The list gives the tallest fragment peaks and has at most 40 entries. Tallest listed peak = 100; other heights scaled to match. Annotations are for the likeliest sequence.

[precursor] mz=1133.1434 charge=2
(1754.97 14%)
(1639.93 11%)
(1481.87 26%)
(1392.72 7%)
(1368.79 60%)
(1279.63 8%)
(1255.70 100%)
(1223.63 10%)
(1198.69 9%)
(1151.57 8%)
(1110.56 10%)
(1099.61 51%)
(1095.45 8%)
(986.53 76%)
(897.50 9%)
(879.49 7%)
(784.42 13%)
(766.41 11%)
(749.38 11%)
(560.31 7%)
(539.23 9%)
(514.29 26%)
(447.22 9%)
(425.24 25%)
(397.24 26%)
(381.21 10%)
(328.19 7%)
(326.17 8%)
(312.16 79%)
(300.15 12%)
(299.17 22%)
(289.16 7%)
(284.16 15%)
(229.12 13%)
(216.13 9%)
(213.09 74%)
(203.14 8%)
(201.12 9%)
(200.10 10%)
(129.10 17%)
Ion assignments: 200.10 is b2; 201.12 is int. LD-CO; 229.12 is int. LD; 289.16 is y3; 299.17 is b3; 328.19 is int. VLD; 381.21 is b4-NH3; 766.41 is b8-H2O; 784.42 is b8; 879.49 is b9-H2O; 897.50 is b9; 986.53 is y10; 1099.61 is y11; 1198.69 is y12; 1255.70 is y13; 1368.79 is y14; 1481.87 is y15; 1639.93 is y17; 1754.97 is y18
Sequence: QAVVLDSAILGVLPASSELLGGR
How sure: 99%
Mods: none
Molecular formula: C100H173N27O32
Theoretical neutral mass: 2264.2740 Da
Matched intensity: 55%
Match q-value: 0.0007
Protein's organism: Spodoptera frugiperda

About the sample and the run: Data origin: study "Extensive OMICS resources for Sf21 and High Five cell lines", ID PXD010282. Organisms in this study: Spodoptera frugiperda and Trichoplusia ni. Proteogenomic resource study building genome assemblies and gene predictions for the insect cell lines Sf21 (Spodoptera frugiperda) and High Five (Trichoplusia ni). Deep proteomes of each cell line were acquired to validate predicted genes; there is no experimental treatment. Protein digestion was performed with trypsin. Where isotope peaks gave a fragment's charge, it was converted to its singly charged m/z.